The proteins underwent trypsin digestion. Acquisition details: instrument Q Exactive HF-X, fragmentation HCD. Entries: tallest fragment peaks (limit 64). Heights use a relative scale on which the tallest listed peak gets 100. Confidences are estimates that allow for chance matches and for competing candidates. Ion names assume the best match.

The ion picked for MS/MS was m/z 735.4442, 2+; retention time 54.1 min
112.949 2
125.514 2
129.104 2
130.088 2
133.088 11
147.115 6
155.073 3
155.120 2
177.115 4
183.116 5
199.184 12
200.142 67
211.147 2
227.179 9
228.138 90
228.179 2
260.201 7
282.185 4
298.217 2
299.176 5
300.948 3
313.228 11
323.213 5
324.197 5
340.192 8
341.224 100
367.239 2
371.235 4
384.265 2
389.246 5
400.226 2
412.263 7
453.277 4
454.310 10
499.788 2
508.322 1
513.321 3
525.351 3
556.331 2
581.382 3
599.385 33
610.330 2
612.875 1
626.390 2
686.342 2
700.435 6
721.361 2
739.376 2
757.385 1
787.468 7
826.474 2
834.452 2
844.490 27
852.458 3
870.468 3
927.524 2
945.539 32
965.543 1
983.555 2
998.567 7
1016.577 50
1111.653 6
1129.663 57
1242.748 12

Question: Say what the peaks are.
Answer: {"y1 +K": 147.115, "y2 +I": 260.201, "y3 +E": 389.246, "y5 +PI": 599.385, "y6 +T": 700.435, "y7 +S": 787.468, "y8 +G": 844.490, "y9 +T": 945.539, "y10 +A": 1016.577, "y11 +I": 1129.663, "y12 +I": 1242.748, "b2 +NL": 228.138, "b3 +I": 341.224, "b4 +I": 454.310, "b5 +A": 525.351, "y1-H2O": 129.104, "y1-NH3": 130.088, "y3-H2O": 371.235, "y8-H2O": 826.474, "y9-H2O": 927.524, "y10-H2O": 998.567, "y10-H2O^2+": 499.788, "y11-H2O": 1111.653, "y11-H2O^2+": 556.331, "y12-H2O^2+": 612.875, "b3-H2O": 323.213, "b3-NH3": 324.197, "b5-NH3": 508.322, "a2": 200.142, "a3": 313.228, "internal-LI-CO": 199.184, "internal-PI": 211.147, "internal-LI": 227.179, "internal-IIA": 298.217, "internal-PIE": 340.192, "internal-PIEI": 453.277}

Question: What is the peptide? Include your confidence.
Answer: NLIIATGSTPIEIK (confidence 99%)

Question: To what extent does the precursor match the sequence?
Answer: Referenced to the computed m/z of 735.4323, the error is +16.1 ppm.

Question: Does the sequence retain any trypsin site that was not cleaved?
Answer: None were missed.

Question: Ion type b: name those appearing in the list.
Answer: b2, b3, b4 and b5.